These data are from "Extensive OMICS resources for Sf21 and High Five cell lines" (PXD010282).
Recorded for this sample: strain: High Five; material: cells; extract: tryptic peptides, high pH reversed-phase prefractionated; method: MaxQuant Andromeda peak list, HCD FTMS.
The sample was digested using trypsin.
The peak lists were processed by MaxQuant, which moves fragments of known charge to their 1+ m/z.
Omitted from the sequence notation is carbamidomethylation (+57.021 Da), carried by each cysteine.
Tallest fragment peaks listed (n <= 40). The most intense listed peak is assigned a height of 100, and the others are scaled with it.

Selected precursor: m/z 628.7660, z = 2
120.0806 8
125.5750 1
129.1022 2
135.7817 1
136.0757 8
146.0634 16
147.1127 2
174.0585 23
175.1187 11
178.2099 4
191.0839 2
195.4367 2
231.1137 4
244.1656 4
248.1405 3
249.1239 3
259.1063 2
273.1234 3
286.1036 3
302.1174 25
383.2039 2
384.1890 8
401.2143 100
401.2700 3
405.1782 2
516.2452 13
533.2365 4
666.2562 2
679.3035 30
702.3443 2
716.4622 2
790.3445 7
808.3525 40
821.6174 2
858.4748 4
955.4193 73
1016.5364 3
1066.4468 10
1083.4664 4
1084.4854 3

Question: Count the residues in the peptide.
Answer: Length: 9 residues.

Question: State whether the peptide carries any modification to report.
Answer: Yes, namely acetylation on the N-terminus.

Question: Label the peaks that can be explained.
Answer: 175.1187 is y1 +R | 401.2143 is y3 +PE | 516.2452 is y4 +D | 679.3035 is y5 +Y | 808.3525 is y6 +E | 955.4193 is y7 +F | 1083.4664 is y8 +Q | 174.0585 is b1 +(ac)-M | 302.1174 is b2 +Q | 383.2039 is y3-H2O | 384.1890 is y3-NH3 | 790.3445 is y6-H2O | 1066.4468 is y8-NH3 | 533.2365 is y8-H2O++ | 146.0634 is a1 | 405.1782 is int(QFE) | 120.0806 is imm(F) | 136.0757 is imm(Y)

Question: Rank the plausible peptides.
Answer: (ac)-MQFEYDPER
P(correct): 99%
Also possible: none in contention